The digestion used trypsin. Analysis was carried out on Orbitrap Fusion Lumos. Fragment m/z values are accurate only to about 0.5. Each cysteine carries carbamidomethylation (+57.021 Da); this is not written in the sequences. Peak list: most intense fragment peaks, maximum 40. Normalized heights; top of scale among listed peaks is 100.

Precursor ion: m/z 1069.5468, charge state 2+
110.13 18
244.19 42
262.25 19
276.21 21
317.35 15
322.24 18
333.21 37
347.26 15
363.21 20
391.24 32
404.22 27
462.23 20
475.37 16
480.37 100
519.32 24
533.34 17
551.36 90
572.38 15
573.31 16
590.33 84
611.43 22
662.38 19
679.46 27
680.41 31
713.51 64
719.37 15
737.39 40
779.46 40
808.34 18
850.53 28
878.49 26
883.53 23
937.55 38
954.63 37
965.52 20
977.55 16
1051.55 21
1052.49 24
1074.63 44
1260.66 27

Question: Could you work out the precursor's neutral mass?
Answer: Neutral mass = 2 × (m/z − 1.00728) = 2137.079 Da.

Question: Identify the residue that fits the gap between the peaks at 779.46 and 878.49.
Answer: The distance between the peaks is 99.03, which fits the residue mass of valine (V), 99.07.

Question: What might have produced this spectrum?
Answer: ALHDENVVWHSHPVTVAAR
Certainty: almost certain, 99%

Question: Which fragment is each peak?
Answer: 317.35 y_3; 713.51 y_7; 850.53 y_8; 937.55 y_9; 1074.63 y_10; 1260.66 y_11; 977.55 y_17++; 322.24 b_3; 779.46 b_7; 878.49 b_8; 662.38 b_6-H2O; 680.41 b_6 or y_12++; 110.13 immonium H

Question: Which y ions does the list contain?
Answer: y3, y7, y8, y9, y10, y11 and y17.

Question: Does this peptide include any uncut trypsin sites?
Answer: No missed sites.

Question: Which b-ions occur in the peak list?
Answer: b3, b7 and b8.